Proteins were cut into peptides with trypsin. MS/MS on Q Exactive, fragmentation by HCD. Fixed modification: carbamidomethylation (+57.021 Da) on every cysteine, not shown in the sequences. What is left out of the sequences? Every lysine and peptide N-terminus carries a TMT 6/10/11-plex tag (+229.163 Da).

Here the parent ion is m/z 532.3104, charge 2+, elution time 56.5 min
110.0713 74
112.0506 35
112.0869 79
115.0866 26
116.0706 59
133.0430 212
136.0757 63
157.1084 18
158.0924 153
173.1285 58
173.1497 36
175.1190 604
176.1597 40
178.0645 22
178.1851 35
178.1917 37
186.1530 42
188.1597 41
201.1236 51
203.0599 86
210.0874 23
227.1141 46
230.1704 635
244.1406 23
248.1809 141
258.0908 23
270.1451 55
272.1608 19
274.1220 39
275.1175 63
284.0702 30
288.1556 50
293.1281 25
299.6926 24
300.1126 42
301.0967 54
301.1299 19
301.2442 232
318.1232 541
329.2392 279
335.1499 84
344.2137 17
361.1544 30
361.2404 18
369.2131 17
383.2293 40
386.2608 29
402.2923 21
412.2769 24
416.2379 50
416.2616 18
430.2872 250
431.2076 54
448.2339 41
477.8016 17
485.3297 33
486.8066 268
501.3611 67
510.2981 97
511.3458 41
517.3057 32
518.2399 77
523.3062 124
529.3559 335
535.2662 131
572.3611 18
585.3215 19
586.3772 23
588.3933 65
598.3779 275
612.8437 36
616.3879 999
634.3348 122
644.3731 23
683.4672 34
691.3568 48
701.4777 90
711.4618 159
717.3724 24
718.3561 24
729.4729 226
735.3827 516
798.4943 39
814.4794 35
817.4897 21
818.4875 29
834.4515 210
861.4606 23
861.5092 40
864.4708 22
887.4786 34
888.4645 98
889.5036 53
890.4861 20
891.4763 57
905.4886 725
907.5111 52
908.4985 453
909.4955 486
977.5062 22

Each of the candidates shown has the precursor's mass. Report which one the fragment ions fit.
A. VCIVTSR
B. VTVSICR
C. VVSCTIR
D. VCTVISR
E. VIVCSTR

Answer B: VTVSICR. How many b and y ions does each candidate match? 4 for A, 12 for B, 4 for C, 4 for D and 4 for E.

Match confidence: 99%
Peak labels:
m/z 112.0869: imm R-NH3
m/z 133.0430: imm C(cam)
m/z 157.1084: y1-H2O
m/z 158.0924: y1-NH3
m/z 173.1285: int(TV-CO)
m/z 175.1190: y1
m/z 201.1236: int(TV)
m/z 230.1704: cleaved tag
m/z 270.1451: int(TVS-H2O)
m/z 274.1220: int(IC)
m/z 288.1556: int(TVS)
m/z 301.2442: a1
m/z 318.1232: y2-NH3
m/z 329.2392: b1
m/z 335.1499: y2
m/z 361.1544: int(SIC)
m/z 402.2923: a2
m/z 412.2769: b2-H2O
m/z 430.2872: b2
m/z 431.2076: y3-NH3
m/z 448.2339: y3
m/z 501.3611: a3
m/z 511.3458: b3-H2O
m/z 518.2399: y4-NH3
m/z 523.3062: parent-H2O^2+
m/z 529.3559: b3
m/z 535.2662: y4
m/z 588.3933: a4
m/z 598.3779: b4-H2O
m/z 616.3879: b4
m/z 634.3348: y5
m/z 701.4777: a5
m/z 711.4618: b5-H2O
m/z 717.3724: y6-H2O
m/z 718.3561: y6-NH3
m/z 729.4729: b5
m/z 735.3827: y6
m/z 861.5092: a6
m/z 889.5036: b6